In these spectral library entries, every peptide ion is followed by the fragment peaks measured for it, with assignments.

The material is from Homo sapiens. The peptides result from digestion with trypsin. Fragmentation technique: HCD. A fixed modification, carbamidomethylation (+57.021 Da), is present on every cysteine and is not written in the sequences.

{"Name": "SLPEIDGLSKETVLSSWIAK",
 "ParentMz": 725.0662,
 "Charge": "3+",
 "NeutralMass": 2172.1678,
 "peaks": {"1133.620": [126, "y10"], "1009.524": 98, "1004.584": [192, "y9"], "987.031": [607, "y18^2"], "938.509": [127, "y17^2"], "936.542": 124, "929.993": [110, "y17-NH3^2"], "929.494": [85, "y17-H2O^2"], "914.473": 85, "903.537": [92, "y8"], "894.456": [84, "b9-H2O"], "878.468": 103, "873.985": [464, "y16^2"], "863.472": 99, "840.440": 119, "825.479": 94, "817.445": [460, "y15^2"], "813.420": 93, "809.437": 101, "808.422": 127, "804.464": [301, "y7"], "761.418": 85, "759.935": [167, "y14^2"], "740.420": 239, "713.355": 90, "711.367": 90, "707.376": 97, "693.910": 84, "691.377": [269, "y6"], "662.338": 84, "658.358": [898, "y18^3"], "652.691": 108, "554.348": 99, "455.214": [137, "int. PEID"], "340.188": [189, "int. LPE"], "339.167": 117, "277.153": 85, "276.167": 100, "249.160": 108, "233.165": 111, "227.176": 83, "227.103": 627, "218.151": [123, "y2"], "215.139": 179, "213.159": 213, "201.124": [363, "b2"], "199.180": 88, "199.107": 267, "197.129": 145, "187.144": 114, "185.165": 311, "183.149": 98, "173.128": [1000, "a2"], "169.134": 164, "159.091": [249, "imm. W"], "147.113": [145, "y1"], "143.118": 89, "137.117": 163, "136.076": 441, "129.102": [263, "y1-H2O"], "120.081": 512, "110.071": 121, "102.055": [141, "imm. E"], "101.072": 86}}
Confidence in the match: 0.99

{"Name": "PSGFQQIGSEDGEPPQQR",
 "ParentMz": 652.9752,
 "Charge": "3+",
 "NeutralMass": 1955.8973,
 "peaks": {"1332.596": [36, "b13"], "1203.544": [22, "b12"], "1200.546": 34, "1199.558": 41, "1146.521": [22, "b11"], "1056.480": 21, "1026.380": 43, "963.388": 25, "962.380": 20, "928.461": 18, "926.444": [78, "y8"], "879.952": 70, "815.417": [44, "b8"], "811.410": [76, "y7"], "783.291": 25, "758.390": [155, "b7"], "754.386": [24, "y6"], "741.367": [26, "b7-NH3"], "730.400": [39, "a7"], "647.303": [58, "precursor-NH3^3"], "645.305": [187, "b6"], "638.634": 71, "633.627": 37, "633.300": 43, "628.274": [39, "b6-NH3"], "625.348": [1000, "y5"], "619.320": 61, "608.321": [42, "y5-NH3"], "575.200": 32, "557.189": 29, "534.273": 33, "528.294": [239, "y4"], "517.243": [90, "b5"], "511.265": [20, "y4-NH3"], "502.217": 25, "469.246": 19, "451.234": [24, "int. PPQQ"], "431.240": [23, "y3"], "428.147": 25, "406.212": [31, "y7^2"], "389.186": [45, "b4"], "389.134": [49, "int. GSED"], "371.123": 27, "361.191": [44, "a4"], "355.074": 22, "353.147": 19, "323.156": 26, "313.177": [572, "y5^2"], "303.180": [27, "y2"], "302.101": [35, "int. EDG"], "284.090": [31, "int. EDG-H2O"], "265.120": 29, "264.650": [50, "y4^2"], "256.096": 32, "237.126": 90, "217.084": [24, "int. SE"], "199.074": [23, "int. SE-H2O"], "197.130": 29, "187.073": [41, "int. GE"], "175.120": [30, "y1"], "169.135": 35, "136.077": 50, "129.104": 35, "120.082": [24, "imm. F"]}}
Confidence in the match: 0.99

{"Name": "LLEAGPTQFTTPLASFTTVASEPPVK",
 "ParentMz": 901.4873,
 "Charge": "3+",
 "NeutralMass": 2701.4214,
 "peaks": {"1510.773": [57, "b15-NH3"], "1334.679": 58, "1333.695": [89, "y13"], "1262.668": [120, "y12"], "1175.616": 82, "1161.592": 78, "1159.601": [194, "b11"], "1145.574": 55, "1141.598": [144, "b11-H2O"], "1058.542": [69, "b10"], "1051.525": 85, "1028.564": [261, "y10"], "980.477": 72, "957.495": [54, "b9"], "930.487": 61, "927.516": [228, "y9"], "921.476": 66, "879.443": 64, "826.467": [197, "y8"], "810.441": [114, "b8"], "808.405": 87, "772.414": [80, "y15^2"], "755.393": 65, "737.365": 66, "729.393": 73, "727.399": [506, "y7"], "720.893": 55, "706.436": 120, "700.359": 65, "682.365": 91, "656.361": [265, "y6"], "571.302": 65, "569.326": [80, "y5"], "562.288": 75, "440.288": [1000, "y4"], "427.256": [63, "b4"], "356.218": [96, "b3"], "351.204": 129, "343.233": [89, "y3"], "312.193": [88, "int. TPL"], "294.182": [82, "int. PPV"], "282.182": [120, "int. PLA"], "258.109": [58, "int. EAG"], "235.108": [82, "int. SF"], "227.176": [178, "b2"], "215.139": 54, "211.145": [173, "int. PL"], "207.113": [84, "int. SF-CO"], "203.103": [59, "int. TT"], "201.124": [73, "int. TV"], "199.181": [148, "a2"], "197.129": [74, "int. PV"], "185.092": [101, "int. TT-H2O"], "183.150": [178, "int. PL-CO"], "173.129": [60, "int. TV-CO"], "171.113": [68, "int. VA"], "169.134": [75, "int. PV-CO"], "147.113": [130, "y1"], "136.076": 130, "130.087": [97, "y1-NH3"], "129.102": [103, "y1-H2O"], "120.081": [476, "imm. F"], "102.055": [64, "imm. E"], "101.072": [62, "imm. Q"]}}
Confidence in the match: 0.99

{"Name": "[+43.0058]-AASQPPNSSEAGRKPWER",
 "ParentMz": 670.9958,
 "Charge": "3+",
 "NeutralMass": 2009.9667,
 "peaks": {"1436.689": 37, "1339.628": 16, "1024.513": 14, "948.967": [33, "y17^2"], "940.459": [12, "y17-NH3^2"], "913.450": [62, "y16^2"], "904.938": [17, "y16-NH3^2"], "896.427": 22, "890.434": 32, "887.423": 12, "870.434": [47, "y15^2 13C"], "869.937": [35, "y15^2"], "861.422": [73, "y15-NH3^2"], "852.910": 19, "805.905": [1000, "y14^2"], "797.393": [192, "y14-NH3^2"], "796.900": [48, "y14-H2O^2"], "788.882": 17, "784.892": 21, "776.381": 22, "775.889": 33, "757.378": [253, "y13^2"], "748.867": [36, "y13-NH3^2"], "748.371": [21, "y13-H2O^2"], "727.856": 27, "718.848": 15, "715.383": [24, "y5"], "708.852": [40, "y12^2"], "700.337": [22, "y12-NH3^2"], "651.831": [25, "y11^2"], "612.261": [14, "int. PPNSSE"], "608.314": [16, "y10^2"], "591.953": 12, "587.292": [38, "y4"], "574.288": 33, "537.605": 214, "518.304": 13, "505.255": 43, "500.277": [15, "y8^2"], "499.580": 15, "401.177": [13, "b4"], "383.167": [17, "b4-H2O"], "340.161": 21, "290.146": 17, "287.135": [23, "y2-NH3"], "273.119": [70, "b3"], "272.135": 22, "269.125": 26, "255.109": [89, "b3-H2O"], "245.124": [28, "a3"], "230.113": 12, "229.129": 18, "216.098": [65, "int. SQ"], "212.103": [35, "int. PN"], "198.087": [20, "int. SQ-H2O"], "186.087": [159, "b2"], "175.119": [107, "y1"], "159.076": [23, "int. AS"], "158.092": [37, "a2"], "143.081": 35, "141.066": [12, "int. AS-H2O"], "136.076": 21, "129.102": 32, "120.080": 12}}
Confidence in the match: 0.99

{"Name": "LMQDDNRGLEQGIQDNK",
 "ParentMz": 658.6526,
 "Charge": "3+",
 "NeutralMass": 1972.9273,
 "peaks": {"1469.655": 69, "1226.573": 105, "1042.490": 105, "1041.476": 70, "930.933": [278, "y16^2"], "928.411": 94, "913.450": 471, "912.447": 358, "902.398": 138, "865.411": [743, "y15^2"], "856.897": [424, "y15-NH3^2"], "856.404": [180, "y15-H2O^2"], "848.384": [74, "b15-H2O^2"], "821.385": 75, "801.381": [488, "y14^2"], "800.358": 58, "792.859": 61, "785.384": [83, "y7-NH3"], "743.862": [156, "y13^2"], "720.319": 340, "718.862": 123, "686.352": [232, "y12^2"], "674.348": [149, "y6"], "671.330": 425, "662.814": 81, "660.366": 105, "625.996": 336, "571.277": 111, "538.244": 57, "535.324": 386, "508.276": 101, "504.242": [121, "y4"], "487.216": [90, "y4-NH3"], "486.229": [61, "y4-H2O"], "457.228": 63, "440.262": 314, "403.163": 70, "376.183": [114, "y3"], "312.155": 107, "290.082": 117, "275.208": 94, "274.122": 218, "261.155": [394, "y2"], "257.095": 71, "246.126": 82, "245.132": [203, "b2"], "244.128": [68, "y2-NH3"], "244.093": [75, "int. QD"], "226.119": 93, "217.137": [832, "a2"], "210.025": 69, "201.123": 71, "183.113": 97, "169.134": 1000, "147.113": [262, "y1"], "136.076": 80, "131.118": 123, "130.086": [154, "y1-NH3"], "129.102": [623, "y1-H2O"], "124.113": 84, "116.071": 70, "104.053": [124, "imm. M"], "102.055": [85, "imm. E"], "101.071": [198, "imm. Q"]}}
Confidence in the match: 0.99

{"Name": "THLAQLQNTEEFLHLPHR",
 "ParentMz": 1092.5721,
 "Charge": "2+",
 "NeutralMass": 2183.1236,
 "peaks": {"1833.967": 41, "1832.926": [47, "y15"], "1776.918": 65, "1762.911": 40, "1663.829": 66, "1662.811": [41, "b14"], "1634.863": [97, "y13 13C"], "1633.857": [70, "y13"], "1526.766": 39, "1521.767": [82, "y12 13C"], "1520.760": [77, "y12"], "1503.747": [63, "y12-NH3"], "1412.692": [22, "b12"], "1392.700": [109, "y11"], "1279.649": 18, "1278.668": [61, "y10"], "1177.609": [46, "y9"], "1048.569": [75, "y8"], "919.527": [97, "y7"], "792.437": [46, "b7"], "772.459": [104, "y6"], "664.382": [154, "b6"], "659.374": [260, "y5"], "647.361": [48, "b6-NH3"], "646.372": [51, "b6-H2O"], "551.296": [134, "b5"], "534.271": [19, "b5-NH3"], "533.287": [23, "b5-H2O"], "522.317": [290, "y4"], "440.263": 58, "423.235": [138, "b4"], "409.232": [1000, "y3"], "392.206": [51, "y3-NH3"], "391.222": [47, "y3-H2O"], "352.199": [531, "b3"], "350.183": 146, "349.199": 42, "334.188": [91, "b3-H2O"], "313.189": [79, "int. LAQ"], "312.180": [42, "y2"], "304.178": 23, "295.152": [17, "y2-NH3"], "290.162": 45, "288.183": 89, "279.146": 38, "262.132": 17, "252.148": 51, "251.151": [73, "int. HL"], "239.115": [644, "b2"], "235.120": [142, "int. PH"], "223.156": [43, "int. HL-CO"], "222.089": 74, "221.105": [60, "b2-H2O"], "195.088": 233, "193.109": 44, "178.135": 24, "178.062": 42, "175.120": [298, "y1"], "167.094": 69, "166.062": 69, "158.093": [22, "y1-NH3"], "150.067": 46, "122.072": 80, "110.072": [271, "imm. H"]}}
Confidence in the match: 0.99